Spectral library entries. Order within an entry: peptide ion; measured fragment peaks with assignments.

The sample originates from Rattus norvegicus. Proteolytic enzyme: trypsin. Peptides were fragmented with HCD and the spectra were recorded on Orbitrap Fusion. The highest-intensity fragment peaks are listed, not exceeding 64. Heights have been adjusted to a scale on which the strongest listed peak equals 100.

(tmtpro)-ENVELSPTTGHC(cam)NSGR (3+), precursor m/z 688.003
[157.10, 5] (int SP-CO), [158.09, 4] (y1-NH3), [171.11, 9] (int PT-CO), [175.12, 17] (y1), [181.10, 6] (int PT-H2O)
[185.09, 6] (int SP), [195.09, 4] (int GH), [199.11, 5] (int PT), [230.17, 8], [301.68, 7]
[305.21, 7] (tag ion), [319.17, 5] (y3), [324.19, 6], [365.66, 18] (y6(2+)), [388.71, 4]
[394.17, 5] (y7(2+)), [411.23, 6], [428.26, 100], [433.22, 10] (y4), [434.26, 22] (b1)
[435.69, 5] (y8-H2O(2+)), [444.69, 7] (y8(2+)), [466.24, 4], [486.21, 4] (y9-H2O(2+)), [494.23, 4] (int PTTGH)
[495.21, 9] (y9(2+)), [500.21, 4], [503.23, 5], [520.30, 5] (a2), [543.74, 17] (y10(2+))
[548.30, 81] (b2), [567.31, 14], [576.22, 4] (y5-NH3), [587.26, 6] (y11(2+)), [587.30, 4]
[593.25, 28] (y5), [619.37, 16] (a3), [647.37, 66] (b3), [658.33, 4], [680.35, 6]
[696.35, 7], [730.30, 14] (y6), [748.42, 10] (a4), [775.41, 4], [776.41, 92] (b4)
[787.33, 27] (y7), [809.39, 15], [888.37, 25] (y8), [889.49, 17] (b5), [948.44, 18]
[958.52, 7] (b6-H2O), [976.53, 12] (b6), [989.42, 15] (y9), [1068.46, 5] (y10-H2O), [1069.46, 6] (y10-H2O M+1)
[1086.47, 43] (y10), [1173.51, 15] (y11), [1203.55, 4], [1214.56, 7], [1215.56, 18]
[1218.56, 10], [1219.57, 11], [1220.57, 16], [1286.59, 7] (y12)
Est. probability: 99%

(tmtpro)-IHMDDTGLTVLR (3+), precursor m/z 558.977
[120.08, 3], [156.08, 2], [158.09, 4] (y1-NH3), [173.13, 2] (int TV-CO), [173.50, 8]
[175.12, 25] (y1), [193.11, 6], [201.12, 3] (int TV), [230.17, 2], [235.12, 3]
[247.07, 3] (int MD), [254.15, 3] (int TGL-H2O), [256.19, 3], [264.18, 16], [269.11, 5] (int HM)
[271.18, 9] (y2-NH3), [272.16, 3] (int TGL), [277.68, 2], [278.18, 44] (b2(2+)), [288.20, 4] (y2)
[304.23, 2], [305.21, 15] (tag ion), [322.24, 2], [343.70, 4] (b3(2+)), [355.20, 2]
[362.10, 3] (int MDD), [366.12, 2], [370.24, 3] (y3-NH3), [384.13, 4] (int HMD), [387.27, 6] (y3)
[390.30, 27] (a1), [401.22, 21] (b4(2+)), [417.30, 5], [418.30, 100] (b1), [434.26, 6]
[451.32, 3], [458.73, 17] (b5(2+)), [488.32, 17] (y4), [499.16, 4] (int HMDD), [500.25, 6] (b6-H2O(2+))
[503.35, 3], [509.25, 3] (b6(2+)), [527.36, 9] (a2), [528.76, 8] (b7-H2O(2+)), [537.76, 10] (b7(2+))
[553.33, 2], [555.36, 32] (b2), [581.32, 15], [601.40, 8] (y5), [629.32, 3] (y11(2+))
[635.82, 3] (b9-H2O(2+)), [658.42, 21] (y6), [703.35, 3], [715.45, 5], [759.47, 31] (y7)
[836.46, 6], [856.49, 3] (y8-H2O), [864.46, 5], [874.50, 20] (y8), [971.51, 4] (y9-H2O)
[989.52, 28] (y9), [1102.55, 3] (y10-H2O), [1120.56, 14] (y10), [1257.62, 4] (y11)
Est. probability: 99%

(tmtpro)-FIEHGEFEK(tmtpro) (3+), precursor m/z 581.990
[120.08, 8] (immonium F), [136.08, 3], [139.11, 3], [145.06, 2], [173.06, 9]
[173.50, 13], [175.12, 11], [185.16, 6], [195.09, 5], [215.14, 2]
[221.10, 2], [230.17, 9], [233.18, 4], [243.13, 6], [249.10, 3]
[267.11, 3], [286.14, 6], [305.21, 18] (tag ion), [323.23, 6], [324.13, 3] (int EHG)
[388.29, 7], [392.25, 2], [393.23, 3], [415.18, 7], [416.24, 20] (b4(2+))
[420.24, 3], [424.22, 13], [424.29, 4] (a1), [426.23, 100], [444.75, 16] (b5(2+))
[451.32, 33] (y1), [452.28, 19] (b1), [495.27, 3], [505.33, 7], [508.34, 2]
[509.27, 10] (b6(2+)), [525.78, 2] (y6(2+)), [535.27, 9], [537.37, 3] (a2), [562.35, 5] (y2-H2O)
[564.34, 13], [564.36, 2], [565.36, 21] (b2), [580.36, 12] (y2), [604.40, 4]
[666.41, 5] (a3), [671.33, 2], [678.45, 3], [688.36, 2], [694.41, 32] (b3)
[727.43, 11] (y3), [732.46, 2], [749.48, 3], [815.50, 2], [833.50, 2]
[856.47, 3] (y4), [913.49, 7] (y5), [950.49, 3], [1002.57, 4], [1003.57, 5]
[1005.57, 3], [1006.58, 3], [1007.59, 4], [1008.59, 4]
Est. probability: 99%